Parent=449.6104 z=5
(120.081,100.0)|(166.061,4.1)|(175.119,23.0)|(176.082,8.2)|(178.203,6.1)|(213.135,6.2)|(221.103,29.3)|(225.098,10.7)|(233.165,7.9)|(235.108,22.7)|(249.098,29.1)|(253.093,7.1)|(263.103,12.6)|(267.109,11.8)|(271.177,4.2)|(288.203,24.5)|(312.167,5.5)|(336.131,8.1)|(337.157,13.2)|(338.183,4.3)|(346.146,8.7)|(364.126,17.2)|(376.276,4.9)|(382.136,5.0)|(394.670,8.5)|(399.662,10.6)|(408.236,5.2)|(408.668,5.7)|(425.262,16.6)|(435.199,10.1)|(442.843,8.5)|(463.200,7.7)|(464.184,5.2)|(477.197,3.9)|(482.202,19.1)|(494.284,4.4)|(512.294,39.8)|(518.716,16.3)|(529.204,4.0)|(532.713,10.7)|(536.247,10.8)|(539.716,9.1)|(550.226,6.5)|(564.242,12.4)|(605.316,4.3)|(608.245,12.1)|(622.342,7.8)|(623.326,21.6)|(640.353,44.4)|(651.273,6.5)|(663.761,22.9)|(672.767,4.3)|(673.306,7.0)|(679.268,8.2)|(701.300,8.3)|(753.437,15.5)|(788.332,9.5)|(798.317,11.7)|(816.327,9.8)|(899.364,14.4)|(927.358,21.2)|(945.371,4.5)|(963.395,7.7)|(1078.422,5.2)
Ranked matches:
- EHDYRDEHFDFIQSHIR: confident
Modified residues: none; Molecular formula: C99H138N30O31; Precursor error: +0.5 ppm; Intensity explained: 72%; Bonds covered: 12 of 16; Source protein: Cytoplasmic dynein 1 light intermediate chain 1 (Dync1li1, Q8R1Q8); Location: 256-272; Order not shown by the fragments: E1-H2, Y4-R5, H8-D10
What each peak is: 120.081 imm. F, 175.119 y1, 213.135 y3^2, 225.098 internal SH, 235.108 internal FD-28, 249.098 b2-18, 253.093 internal HD, 263.103 internal FD, 267.109 b2, 271.177 y2-17, 288.203 y2, 312.167 y5-17^2, 338.183 internal SHI, 364.126 b3-18, 382.136 b3, 399.662 b6-18^2, 408.236 y3-17, 408.668 b6^2, 425.262 y3, 435.199 internal DYR, 464.184 b7-18^2, 494.284 y4-18, 512.294 y4, 529.204 internal DEHF, 532.713 b8-18^2, 550.226 internal DYRD, 564.242 internal YRDE, 622.342 y5-18, 623.326 y5-17, 640.353 y5, 663.761 b10-18^2, 672.767 b10^2, 673.306 a5, 701.300 b5, 753.437 y6, 788.332 a6, 798.317 b6-18, 816.327 b6, 927.358 b7-18, 945.371 b7

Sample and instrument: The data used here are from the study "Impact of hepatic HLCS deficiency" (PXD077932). Material from Mus musculus was analysed. Conditions of this sample: run type: fraction series; material: liver; genotype: Hlcs floxed; time: 24 h fasted; tmt mix: eGFP-injected control and iCre-injected Hlcs liver knockout; fraction: 11. The protease here was trypsin. The peptide ions were fragmented by HCD; the mass spectrometer was Orbitrap Fusion Lumos.